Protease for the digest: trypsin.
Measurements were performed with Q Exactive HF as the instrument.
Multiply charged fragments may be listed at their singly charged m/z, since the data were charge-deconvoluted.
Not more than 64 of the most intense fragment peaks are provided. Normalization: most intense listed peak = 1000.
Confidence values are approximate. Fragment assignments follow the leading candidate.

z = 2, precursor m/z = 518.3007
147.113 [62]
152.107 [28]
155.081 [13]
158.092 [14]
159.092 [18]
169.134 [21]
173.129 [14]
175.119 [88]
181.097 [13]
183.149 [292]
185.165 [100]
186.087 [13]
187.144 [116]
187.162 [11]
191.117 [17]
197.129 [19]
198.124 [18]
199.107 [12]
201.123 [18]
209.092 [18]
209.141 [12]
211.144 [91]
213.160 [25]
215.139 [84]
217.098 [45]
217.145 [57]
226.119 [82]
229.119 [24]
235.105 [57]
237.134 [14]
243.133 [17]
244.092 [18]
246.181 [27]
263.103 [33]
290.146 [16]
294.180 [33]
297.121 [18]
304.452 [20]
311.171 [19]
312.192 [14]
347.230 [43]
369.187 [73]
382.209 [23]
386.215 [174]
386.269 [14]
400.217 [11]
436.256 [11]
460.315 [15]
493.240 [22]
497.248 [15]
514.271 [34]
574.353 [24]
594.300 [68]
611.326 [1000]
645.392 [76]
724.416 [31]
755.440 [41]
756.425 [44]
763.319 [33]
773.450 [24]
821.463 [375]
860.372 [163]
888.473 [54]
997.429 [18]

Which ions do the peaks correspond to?
175.119,y1 +R
386.215,y3 +PN
514.271,y4 +Q
611.326,y5 +P
724.416,y6 +L
821.463,y7 +P
215.139,b2 +LT
312.192,b3 +P
158.092,y1-NH3
369.187,y3-NH3
497.248,y4-NH3
594.300,y5-NH3
197.129,b2-H2O
294.180,b3-H2O
187.144,a2
181.097,internal-TP-H2O
183.149,internal-PL-CO
198.124,internal-PQ-CO
199.107,internal-TP
211.144,internal-PL
226.119,internal-PQ
436.256,internal-PLPQ

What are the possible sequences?
1. LTPLPQPNR (confident, 99%)

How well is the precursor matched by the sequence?
Taking 518.3009 as the calculated m/z, the error equals -0.4 ppm.

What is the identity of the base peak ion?
That's y5 at m/z 611.326, in other words the last 5 residues (PQPNR), charge 1+.

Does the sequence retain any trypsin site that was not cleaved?
Zero missed sites.